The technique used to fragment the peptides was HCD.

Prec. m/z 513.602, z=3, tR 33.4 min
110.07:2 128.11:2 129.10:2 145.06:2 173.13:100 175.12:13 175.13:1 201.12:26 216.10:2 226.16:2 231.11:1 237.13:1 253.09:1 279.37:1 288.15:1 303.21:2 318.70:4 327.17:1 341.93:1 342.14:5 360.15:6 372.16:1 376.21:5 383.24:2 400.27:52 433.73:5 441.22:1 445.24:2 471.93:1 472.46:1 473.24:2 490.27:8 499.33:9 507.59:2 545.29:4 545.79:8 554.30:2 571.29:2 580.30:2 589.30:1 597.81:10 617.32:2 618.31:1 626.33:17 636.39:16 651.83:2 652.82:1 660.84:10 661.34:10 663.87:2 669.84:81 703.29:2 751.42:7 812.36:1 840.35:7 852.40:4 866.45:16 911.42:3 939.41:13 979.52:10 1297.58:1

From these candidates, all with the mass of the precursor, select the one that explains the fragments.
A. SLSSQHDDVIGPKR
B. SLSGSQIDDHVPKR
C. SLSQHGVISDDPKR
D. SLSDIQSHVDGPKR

Candidate B, SLSGSQIDDHVPKR. A count of matched b and y ions gives 7 for A, 17 for B, 7 for C and 7 for D.

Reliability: 0.99
Peak identities: 110.07 (immonium H), 145.06 (internal SG), 173.13 (a2), 175.12 (y1), 201.12 (b2), 216.10 (internal SQ), 226.16 (internal PK), 237.13 (internal HV), 253.09 (internal DH), 288.15 (b3), 303.21 (y2), 318.70 (y5^2), 327.17 (b4-18), 360.15 (internal SGSQ), 376.21 (y6^2), 383.24 (y3-17), 400.27 (y3), 433.73 (y7^2), 490.27 (y8^2), 499.33 (y4), 507.59 (prec-18^3), 545.79 (y9-17^2), 554.30 (y9^2), 589.30 (y10-17^2), 597.81 (y10^2), 617.32 (y11-18^2), 626.33 (y11^2), 636.39 (y5), 660.84 (y12-18^2), 661.34 (y12-18^2+i), 669.84 (y12^2), 751.42 (y6), 866.45 (y7)